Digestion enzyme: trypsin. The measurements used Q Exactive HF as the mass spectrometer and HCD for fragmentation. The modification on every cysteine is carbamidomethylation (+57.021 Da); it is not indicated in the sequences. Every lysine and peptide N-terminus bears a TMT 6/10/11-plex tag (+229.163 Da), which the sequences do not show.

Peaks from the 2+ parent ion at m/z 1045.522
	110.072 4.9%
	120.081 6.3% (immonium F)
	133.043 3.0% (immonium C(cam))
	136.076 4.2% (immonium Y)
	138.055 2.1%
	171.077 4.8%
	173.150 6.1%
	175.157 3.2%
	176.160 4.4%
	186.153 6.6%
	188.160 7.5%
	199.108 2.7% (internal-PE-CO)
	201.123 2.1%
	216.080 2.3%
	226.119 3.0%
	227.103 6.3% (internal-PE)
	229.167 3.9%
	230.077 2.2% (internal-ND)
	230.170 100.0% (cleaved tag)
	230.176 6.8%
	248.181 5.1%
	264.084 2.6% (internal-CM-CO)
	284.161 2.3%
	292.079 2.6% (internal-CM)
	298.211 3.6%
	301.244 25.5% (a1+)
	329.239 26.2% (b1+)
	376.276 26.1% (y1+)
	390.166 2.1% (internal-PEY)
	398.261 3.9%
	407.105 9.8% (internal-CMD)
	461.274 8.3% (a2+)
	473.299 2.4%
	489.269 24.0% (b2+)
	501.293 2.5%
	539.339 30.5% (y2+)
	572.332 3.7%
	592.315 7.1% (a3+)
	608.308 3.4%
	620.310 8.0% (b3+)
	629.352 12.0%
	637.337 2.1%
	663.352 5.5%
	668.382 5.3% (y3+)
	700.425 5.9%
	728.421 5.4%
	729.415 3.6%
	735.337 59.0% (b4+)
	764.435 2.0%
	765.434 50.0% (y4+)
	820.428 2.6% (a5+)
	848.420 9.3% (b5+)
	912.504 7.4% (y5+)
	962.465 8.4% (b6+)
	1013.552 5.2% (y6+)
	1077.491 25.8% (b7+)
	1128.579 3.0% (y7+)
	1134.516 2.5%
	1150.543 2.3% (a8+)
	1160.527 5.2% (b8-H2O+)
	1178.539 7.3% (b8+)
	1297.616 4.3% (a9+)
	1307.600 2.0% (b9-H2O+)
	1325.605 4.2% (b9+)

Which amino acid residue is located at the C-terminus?
Lysine [K].

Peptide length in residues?
Its length is 13 residues.

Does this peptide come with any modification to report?
The answer is no.

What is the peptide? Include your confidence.
VCMDLNDTFPEYK
Confidence: secure, 99%